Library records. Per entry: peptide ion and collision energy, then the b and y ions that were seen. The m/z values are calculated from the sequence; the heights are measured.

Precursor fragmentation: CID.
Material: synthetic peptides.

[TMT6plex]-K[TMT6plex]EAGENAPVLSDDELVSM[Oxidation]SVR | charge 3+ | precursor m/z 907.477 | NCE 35
358.739[57] b2++
361.219[29] y3
422.768[29] b4++
487.290[143] b5++
544.311[457] b6++
579.830[1000] b7++
595.287[200] y5
628.356[286] b8++
677.890[600] b9++
694.355[114] y6
716.471[29] b2
734.432[400] b10++
777.948[171] b11++
781.890[171] y14++
807.439[86] y7
817.409[29] y15++
835.462[257] b12++
874.430[29] y16++
892.975[171] b13++
936.482[114] y8
957.496[286] b14++
973.572[57] b5
1014.039[286] b15++
1051.509[171] y9
1063.573[371] b16++
1087.615[114] b6
1107.089[29] b17++
1158.652[400] b7
1166.536[143] y10
1253.568[400] y11
1255.705[57] b8
1273.657[57] b20++
1354.773[57] b9
1366.652[200] y12
1465.720[29] y13
1562.773[229] y14

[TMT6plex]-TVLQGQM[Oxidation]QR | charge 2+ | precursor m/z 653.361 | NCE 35
543.370[1000] b3
578.271[1000] y4
635.293[1000] y5
671.429[1000] b4

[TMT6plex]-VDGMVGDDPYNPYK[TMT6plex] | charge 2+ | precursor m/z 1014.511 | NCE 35
329.239[70] b1
376.276[210] y1
444.266[440] b2
501.287[130] b3
539.339[70] y2
632.328[310] b4
636.392[1000] y3
731.396[260] b5
750.435[360] y4
788.417[120] b6
903.444[920] b7
913.498[70] y5
1018.471[160] b8
1115.524[10] b9
1125.578[490] y7
1240.605[40] y8
1278.587[80] b10
1297.626[170] y9
1392.630[190] b11
1396.695[60] y10
1527.735[20] y11
1584.757[210] y12
1652.746[40] b13
1699.783[50] y13

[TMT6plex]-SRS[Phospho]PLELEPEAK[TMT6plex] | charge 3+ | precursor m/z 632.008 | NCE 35
320.654[50] b3++
337.208[100] y4++
376.276[100] y1
425.723[50] b5++
447.313[120] y2
458.271[10] y6++
473.303[30] b2
490.244[450] b6++
546.786[160] b7++
576.355[50] y3
579.334[10] y8++
611.308[1000] b8++
659.834[20] b9++
673.408[680] y4
724.355[40] b10++
759.874[20] b11++
789.411[20] y11++
802.451[120] y5
915.535[160] y6
1044.578[40] y7
1221.608[30] b8
1254.714[10] y9

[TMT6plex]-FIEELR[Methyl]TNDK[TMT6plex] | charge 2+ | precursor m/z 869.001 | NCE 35
376.276[870] y1
377.239[330] b1
490.323[110] b2
491.303[80] y2
495.301[90] y6++
516.308[10] b6++
559.822[80] y7++
605.346[50] y3
619.365[190] b3
623.853[10] b8++
624.343[50] y8++
681.367[490] b9++
706.393[150] y4
748.408[330] b4
861.492[100] b5
876.510[30] y5
989.594[180] y6
1031.609[50] b6
1118.637[70] y7
1132.656[30] b7
1246.699[40] b8
1247.679[100] y8
1360.763[60] y9
1361.726[1000] b9

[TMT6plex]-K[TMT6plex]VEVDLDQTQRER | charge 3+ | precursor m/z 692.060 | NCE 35
294.218[20] b1++
304.162[30] y2
343.752[20] b2++
345.188[30] y5++
408.273[110] b3++
409.217[550] y6++
457.807[50] b4++
460.263[20] y3
466.731[50] y7++
515.321[360] b5++
523.273[1000] y8++
571.863[70] b6++
580.786[20] y9++
587.428[80] b1
588.321[40] y4
629.376[380] b7++
630.321[270] y10++
743.930[20] b9++
744.376[40] y12++
807.959[30] b10++
815.539[140] b3
817.427[50] y6
886.009[70] b11++
914.608[70] b4
932.454[30] y7
950.531[570] b12++
1029.635[480] b5
1045.538[40] y8
1142.719[20] b6
1257.745[230] b7
1259.634[30] y10

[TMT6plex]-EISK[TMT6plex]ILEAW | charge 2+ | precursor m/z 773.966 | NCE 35
359.213[60] b1
458.797[120] b4++
472.297[40] b2
515.339[210] b5++
559.329[30] b3
571.881[330] b6++
636.402[1000] b7++
671.921[680] b8++
916.587[20] b4
988.603[20] y6
1029.671[20] b5
1075.635[50] y7
1142.755[20] b6
1188.719[50] y8
1271.797[10] b7

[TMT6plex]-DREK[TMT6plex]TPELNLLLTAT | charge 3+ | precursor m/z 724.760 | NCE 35
345.197[48] b1
657.875[71] b7++
714.417[24] b8++
771.438[143] b9++
827.980[452] b10++
884.522[1000] b11++
914.541[48] y14++
941.064[833] b12++
991.588[238] b13++
1027.107[71] b14++

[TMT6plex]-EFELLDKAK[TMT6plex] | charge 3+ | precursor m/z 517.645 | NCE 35
288.208[220] y3++
345.721[110] y4++
359.213[20] b1
376.276[440] y1
402.263[60] y5++
447.313[1000] y2
458.805[240] y6++
506.281[70] b2
552.811[20] b7++
575.408[160] y3
588.329[140] b8++
596.861[30] y8++
635.324[270] b3
690.435[190] y4
748.408[330] b4
803.519[20] y5
861.492[270] b5
976.519[320] b6

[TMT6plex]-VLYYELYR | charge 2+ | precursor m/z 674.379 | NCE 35
329.239[270] b1
338.182[30] y2
442.323[210] b2
451.266[410] y3
580.309[50] y4
605.386[330] b3
743.372[170] y5
768.449[240] b4
897.492[1000] b5
906.436[400] y6
1010.576[590] b6
1019.520[820] y7
1173.639[180] b7